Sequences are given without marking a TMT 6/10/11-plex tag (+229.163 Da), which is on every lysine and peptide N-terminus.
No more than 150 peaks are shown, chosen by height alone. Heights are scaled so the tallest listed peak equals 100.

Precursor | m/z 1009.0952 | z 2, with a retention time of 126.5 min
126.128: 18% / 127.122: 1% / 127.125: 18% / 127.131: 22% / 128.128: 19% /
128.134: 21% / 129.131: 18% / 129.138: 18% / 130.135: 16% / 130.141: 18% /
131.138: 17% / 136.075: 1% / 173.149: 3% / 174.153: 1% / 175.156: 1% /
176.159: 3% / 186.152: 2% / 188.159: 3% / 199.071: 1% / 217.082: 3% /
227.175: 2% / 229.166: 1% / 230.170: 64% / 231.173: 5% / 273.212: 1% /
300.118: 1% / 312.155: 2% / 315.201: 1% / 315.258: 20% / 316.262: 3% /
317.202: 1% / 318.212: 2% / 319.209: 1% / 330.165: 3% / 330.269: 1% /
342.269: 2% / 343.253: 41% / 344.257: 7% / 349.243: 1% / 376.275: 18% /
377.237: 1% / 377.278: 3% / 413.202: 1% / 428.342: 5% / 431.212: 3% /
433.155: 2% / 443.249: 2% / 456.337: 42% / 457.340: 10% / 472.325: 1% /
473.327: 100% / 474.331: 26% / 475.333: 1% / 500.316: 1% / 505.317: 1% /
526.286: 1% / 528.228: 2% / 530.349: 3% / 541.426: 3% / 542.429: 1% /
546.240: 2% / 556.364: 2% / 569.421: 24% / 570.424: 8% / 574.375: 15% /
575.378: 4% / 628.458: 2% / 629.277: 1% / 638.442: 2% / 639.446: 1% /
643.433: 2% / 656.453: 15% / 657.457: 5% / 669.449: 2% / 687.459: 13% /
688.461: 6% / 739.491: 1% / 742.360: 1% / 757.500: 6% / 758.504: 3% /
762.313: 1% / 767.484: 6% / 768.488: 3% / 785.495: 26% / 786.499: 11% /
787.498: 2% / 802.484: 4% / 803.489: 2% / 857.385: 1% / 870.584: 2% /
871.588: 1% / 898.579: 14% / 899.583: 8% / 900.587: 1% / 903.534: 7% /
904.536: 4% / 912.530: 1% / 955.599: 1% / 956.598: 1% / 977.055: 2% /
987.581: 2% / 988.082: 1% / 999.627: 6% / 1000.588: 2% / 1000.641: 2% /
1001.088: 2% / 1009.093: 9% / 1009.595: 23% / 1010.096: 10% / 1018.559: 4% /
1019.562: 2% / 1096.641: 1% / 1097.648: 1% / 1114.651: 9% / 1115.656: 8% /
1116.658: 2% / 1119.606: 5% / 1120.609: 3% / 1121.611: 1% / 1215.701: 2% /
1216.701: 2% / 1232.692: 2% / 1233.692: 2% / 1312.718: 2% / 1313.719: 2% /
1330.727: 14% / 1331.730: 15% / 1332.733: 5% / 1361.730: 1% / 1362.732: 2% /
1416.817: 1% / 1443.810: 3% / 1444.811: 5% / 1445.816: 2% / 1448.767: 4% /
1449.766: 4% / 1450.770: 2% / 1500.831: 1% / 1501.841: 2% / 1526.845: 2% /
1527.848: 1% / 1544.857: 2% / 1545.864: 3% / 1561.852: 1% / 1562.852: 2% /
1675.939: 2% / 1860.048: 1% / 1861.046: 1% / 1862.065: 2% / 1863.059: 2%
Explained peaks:
473.327,y2
230.170,intact tag
456.337,b2
343.253,b1
474.331,y2 13C
785.495,b5
569.421,b3
127.131,reporter
128.134,reporter
315.258,a1
128.128,reporter
130.141,reporter
127.125,reporter
129.138,reporter
376.275,y1
129.131,reporter
126.128,reporter
131.138,reporter
130.135,reporter
656.453,b4
1331.730,b10 13C
574.375,y3
898.579,b6
1330.727,b10
687.459,y4
786.499,b5 13C
457.340,b2 13C
1009.093,prec^2
1114.651,b8
1115.656,b8 13C
899.583,b6 13C
570.424,b3 13C
903.534,y6
344.257,b1 13C
757.500,a5
767.484,b5-H2O
999.627,b7
688.461,y4 13C
231.173,intact tag 13C
1119.606,y8
428.342,a2
657.457,b4 13C
1332.733,b10 13C2
904.536,y6 13C
1449.766,y11 13C
802.484,y5
575.378,y3 13C
1448.767,y11
1018.559,y7
217.082,int. SE
316.262,a1 13C
1545.864,b12 13C
330.165,int. LSE
758.504,a5 13C
768.488,b5-H2O 13C
1120.609,y8 13C
541.426,a3
377.278,y1 13C
431.212,int. SELT
1443.810,b11
433.155,int. TDTD
669.449,y4-H2O
1001.088,prec-NH3^2 13C
803.489,y5 13C
1116.658,b8 13C2
1232.692,y9
1544.857,b12
1215.701,b9
638.442,b4-H2O
1233.692,y9 13C
870.584,a6
1216.701,b9 13C
443.249,int. LLSE
1000.588,prec-NH3^2
556.364,y3-H2O
1526.845,b12-H2O
1362.732,y10 13C
312.155,int. LSE-H2O
1313.719,b10-H2O 13C
1019.562,y7 13C
628.458,a4
1312.718,b10-H2O
1450.770,y11 13C2
227.175,int. LL
787.498,b5 13C2
475.333,y2 13C2
639.446,b4-H2O 13C
1527.848,b12-H2O 13C
199.071,int. SE-H2O
1096.641,b8-H2O
1361.730,y10
542.429,a3 13C
871.588,a6 13C
1561.852,y12
1121.611,y8 13C2
127.122,reporter
900.587,b6 13C2
1097.648,b8-H2O 13C
Putative IDs: {"ILLSELTDTDLTPK": "firm, 99%"}
Modified residues: only the fixed ones
Chemical formula: C85[13C]8H159N17[15N]2O29
Error: -0.1 ppm
Explained intensity: 89%
Cleavages seen: 13 of 13
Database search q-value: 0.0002
Protein: RE39339p (Pdpr, Q8MQN6)
Protein positions: 668-681
Measured neutral mass: 2016.176 Da
Stretches of unproven order: none

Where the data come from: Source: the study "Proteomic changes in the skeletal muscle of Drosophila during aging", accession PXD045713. Organism(s): Drosophila melanogaster. Sample conditions: run type: fraction series; strain: w1118; material: thorax (skeletal muscle), male; mixed conditions: age 1 week and 8 weeks; fraction: 1. Digestion protease: trypsin. Spectra were recorded on Orbitrap Fusion using HCD fragmentation.